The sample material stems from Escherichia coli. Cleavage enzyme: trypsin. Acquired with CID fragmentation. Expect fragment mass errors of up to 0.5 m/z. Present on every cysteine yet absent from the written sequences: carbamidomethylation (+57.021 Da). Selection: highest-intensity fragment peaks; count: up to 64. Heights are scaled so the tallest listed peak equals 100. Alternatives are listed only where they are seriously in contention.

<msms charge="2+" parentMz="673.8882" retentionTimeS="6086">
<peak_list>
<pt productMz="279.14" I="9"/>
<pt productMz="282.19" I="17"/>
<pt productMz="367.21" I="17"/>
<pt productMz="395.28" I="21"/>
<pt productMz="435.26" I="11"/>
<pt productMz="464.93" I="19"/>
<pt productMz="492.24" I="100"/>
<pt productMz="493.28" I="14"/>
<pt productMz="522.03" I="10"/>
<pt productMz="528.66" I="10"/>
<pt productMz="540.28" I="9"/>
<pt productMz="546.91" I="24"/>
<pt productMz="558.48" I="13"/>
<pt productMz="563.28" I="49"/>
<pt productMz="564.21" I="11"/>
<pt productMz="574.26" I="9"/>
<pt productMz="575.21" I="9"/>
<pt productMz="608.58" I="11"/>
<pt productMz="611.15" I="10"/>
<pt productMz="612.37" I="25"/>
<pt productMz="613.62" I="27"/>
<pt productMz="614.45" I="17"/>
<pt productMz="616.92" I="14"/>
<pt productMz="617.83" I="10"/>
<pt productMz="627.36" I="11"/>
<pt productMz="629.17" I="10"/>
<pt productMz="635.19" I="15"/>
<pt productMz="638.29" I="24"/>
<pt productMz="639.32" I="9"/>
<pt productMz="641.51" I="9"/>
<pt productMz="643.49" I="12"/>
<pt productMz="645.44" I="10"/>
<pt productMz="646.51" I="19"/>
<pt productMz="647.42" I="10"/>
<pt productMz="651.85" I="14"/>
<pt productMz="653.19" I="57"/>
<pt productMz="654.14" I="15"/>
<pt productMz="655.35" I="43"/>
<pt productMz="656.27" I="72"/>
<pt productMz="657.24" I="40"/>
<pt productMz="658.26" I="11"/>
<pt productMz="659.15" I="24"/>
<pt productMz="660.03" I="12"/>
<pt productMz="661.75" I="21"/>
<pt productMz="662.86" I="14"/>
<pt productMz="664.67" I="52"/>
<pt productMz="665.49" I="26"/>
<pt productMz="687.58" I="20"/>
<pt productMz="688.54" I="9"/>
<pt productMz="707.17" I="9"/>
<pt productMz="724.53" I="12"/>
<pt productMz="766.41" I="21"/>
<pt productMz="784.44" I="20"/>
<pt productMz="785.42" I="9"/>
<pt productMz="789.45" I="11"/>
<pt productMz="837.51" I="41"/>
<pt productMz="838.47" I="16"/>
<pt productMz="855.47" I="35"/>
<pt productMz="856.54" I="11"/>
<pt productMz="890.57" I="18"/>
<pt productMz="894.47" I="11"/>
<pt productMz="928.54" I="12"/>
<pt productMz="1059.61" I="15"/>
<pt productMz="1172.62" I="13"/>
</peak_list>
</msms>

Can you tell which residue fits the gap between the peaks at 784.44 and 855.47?
It works out to 71.03, which fits alanine (A) (residue mass 71.04).

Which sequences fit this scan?
- TELLTLLAGM(+15.99)LR, probability 0.99

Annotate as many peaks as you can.
492.24 y(4), 664.67 precursor-H2O^2, 563.28 y(5), 837.51 b(8)-H2O, 855.47 b(8), 766.41 b(7)-H2O, 395.28 y(7)^2, 784.44 b(7), 890.57 y(8), 838.47 b(8)-H2O isotope, 1059.61 b(10), 493.28 y(4) isotope, 1172.62 b(11), 435.26 y(3), 856.54 b(8) isotope, 894.47 b(9)-H2O, 564.21 y(5) isotope, 789.45 y(7), 540.28 b(5)-H2O, 785.42 b(7) isotope

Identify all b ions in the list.
b7, b8, b10 and b11.

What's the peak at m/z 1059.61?
The signal at m/z 1059.61 corresponds to b(10), namely the first 10 residues (TELLTLLAGM), charge 1+.